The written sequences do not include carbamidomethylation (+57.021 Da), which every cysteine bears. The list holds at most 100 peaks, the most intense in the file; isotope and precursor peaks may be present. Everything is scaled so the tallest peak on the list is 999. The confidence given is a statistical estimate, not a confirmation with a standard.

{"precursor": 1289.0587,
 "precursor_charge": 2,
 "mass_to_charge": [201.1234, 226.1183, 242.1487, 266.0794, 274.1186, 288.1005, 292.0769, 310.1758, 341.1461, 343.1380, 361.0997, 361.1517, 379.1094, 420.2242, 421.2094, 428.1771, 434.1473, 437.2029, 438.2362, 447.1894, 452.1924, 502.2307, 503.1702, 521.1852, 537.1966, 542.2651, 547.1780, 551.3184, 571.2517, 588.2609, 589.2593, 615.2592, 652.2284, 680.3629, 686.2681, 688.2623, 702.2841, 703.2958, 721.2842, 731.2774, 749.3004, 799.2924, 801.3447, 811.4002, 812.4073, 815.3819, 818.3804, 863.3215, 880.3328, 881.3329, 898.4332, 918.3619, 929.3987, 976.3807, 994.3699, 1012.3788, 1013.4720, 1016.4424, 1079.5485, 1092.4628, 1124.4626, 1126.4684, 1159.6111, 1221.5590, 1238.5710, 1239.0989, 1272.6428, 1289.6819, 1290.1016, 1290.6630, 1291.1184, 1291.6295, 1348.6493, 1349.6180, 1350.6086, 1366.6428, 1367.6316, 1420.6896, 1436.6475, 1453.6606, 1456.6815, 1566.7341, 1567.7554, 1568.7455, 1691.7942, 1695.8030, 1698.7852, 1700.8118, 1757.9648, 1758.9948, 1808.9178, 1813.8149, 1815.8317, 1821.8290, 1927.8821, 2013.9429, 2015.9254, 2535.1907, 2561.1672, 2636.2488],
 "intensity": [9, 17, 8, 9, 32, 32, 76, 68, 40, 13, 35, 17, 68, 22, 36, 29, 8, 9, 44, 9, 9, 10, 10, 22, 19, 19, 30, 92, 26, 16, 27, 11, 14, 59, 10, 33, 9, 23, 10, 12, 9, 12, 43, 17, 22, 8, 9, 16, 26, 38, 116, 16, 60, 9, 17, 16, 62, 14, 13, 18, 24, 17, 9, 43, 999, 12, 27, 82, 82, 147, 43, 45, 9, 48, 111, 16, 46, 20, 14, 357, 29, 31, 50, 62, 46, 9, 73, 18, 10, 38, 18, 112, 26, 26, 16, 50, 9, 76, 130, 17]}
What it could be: {"MCSWSLDMLSQPQDSMELQYK": "very high, 99%"}
Modified residues: only the fixed ones
Theoretical neutral mass: 2576.1056 Da
Mass error: -1.0 ppm
Backbone bonds with an ion: 15 of 20
From protein: Cytoplasmic dynein 1 intermediate chain 2 (NEMVEDRAFT_v1g158934, A7RI29)
Location: 260-280
Protein's organism: Nematostella vectensis
Precursor neutral mass: 2576.103 Da
Order not fixed by the main ion series: M1-C2, W4-S5, L6-D7, P12-Q13, Y20-K21
Matched peaks: 201.12 internal SL; 226.12 internal QP; 242.15 internal LQ; 274.12 internal SW; 292.08 b2; 310.18 y2; 341.15 internal PQD; 343.14 internal SWS-H2O; 361.10 b3-H2O; 361.15 internal SWS; 379.11 b3; 420.22 y3-H2O; 421.21 y3-NH3; 428.18 internal PQDS; 434.15 internal CSW; 438.24 y3; 447.19 internal SLDM; 502.23 internal WSLD; 547.18 b4-H2O; 551.32 y4; 652.23 b5; 680.36 y5; 688.26 internal PQDSME; 811.40 y6; 880.33 b7; 898.43 y7; 1013.47 y8; 1124.46 b9; 1221.56 y10-NH3; 1238.57 y10; 1349.62 y11-NH3; 1366.64 y11; 1436.65 y12-NH3; 1453.66 y12; 1566.73 y13

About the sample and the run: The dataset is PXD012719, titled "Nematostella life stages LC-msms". Sampled organism(s): Nematostella vectensis. For digestion, trypsin was used. Measured on Q Exactive. Processing: isotope clusters collapsed and converted to charge 1; other peaks left as measured.